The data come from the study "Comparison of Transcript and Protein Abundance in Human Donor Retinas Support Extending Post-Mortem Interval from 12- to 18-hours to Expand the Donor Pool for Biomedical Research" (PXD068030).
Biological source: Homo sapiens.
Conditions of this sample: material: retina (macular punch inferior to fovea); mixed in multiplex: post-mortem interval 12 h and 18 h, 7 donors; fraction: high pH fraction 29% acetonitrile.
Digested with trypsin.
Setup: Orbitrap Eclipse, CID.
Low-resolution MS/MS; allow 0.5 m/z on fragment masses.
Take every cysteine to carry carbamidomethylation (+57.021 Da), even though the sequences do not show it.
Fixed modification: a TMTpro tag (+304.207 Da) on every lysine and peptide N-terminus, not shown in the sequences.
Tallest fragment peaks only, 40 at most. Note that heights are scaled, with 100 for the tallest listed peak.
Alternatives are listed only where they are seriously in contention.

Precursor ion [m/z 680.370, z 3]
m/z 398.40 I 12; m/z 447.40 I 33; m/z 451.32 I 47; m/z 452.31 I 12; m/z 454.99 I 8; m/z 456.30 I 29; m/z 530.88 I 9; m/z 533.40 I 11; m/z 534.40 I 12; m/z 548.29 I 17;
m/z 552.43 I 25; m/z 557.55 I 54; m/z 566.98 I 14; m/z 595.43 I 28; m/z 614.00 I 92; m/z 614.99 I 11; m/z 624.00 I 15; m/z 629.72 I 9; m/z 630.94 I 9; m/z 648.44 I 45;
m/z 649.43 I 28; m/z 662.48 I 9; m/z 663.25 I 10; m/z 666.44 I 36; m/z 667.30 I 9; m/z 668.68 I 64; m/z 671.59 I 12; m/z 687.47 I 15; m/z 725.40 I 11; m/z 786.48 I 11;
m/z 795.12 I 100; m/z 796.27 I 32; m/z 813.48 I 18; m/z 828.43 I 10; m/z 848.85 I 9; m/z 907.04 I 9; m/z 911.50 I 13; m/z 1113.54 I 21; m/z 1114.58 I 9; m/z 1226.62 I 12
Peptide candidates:
1) QYESVSDLFNTK [secure]
Calculated monoisotopic mass: 2038.0868 Da; Backbone bonds with an ion: 7 of 11; Residues whose order the peaks leave open: Q1-E3, S4-V5, S6-D7
Fragment assignments:
ion	m/z
y1	451.32
y1 isotope	452.31
y5-H2O^2	454.99
y2-H2O	534.40
b7-H2O^2	548.29
y2	552.43
b7^2	557.55
b8^2	614.00
y3-H2O	648.44
y3	666.44
y3 isotope	667.30
b9^2	687.47
b3	725.40
b11^2	795.12
y4	813.48
b5	911.50
b7	1113.54
b7 isotope	1114.58
b8	1226.62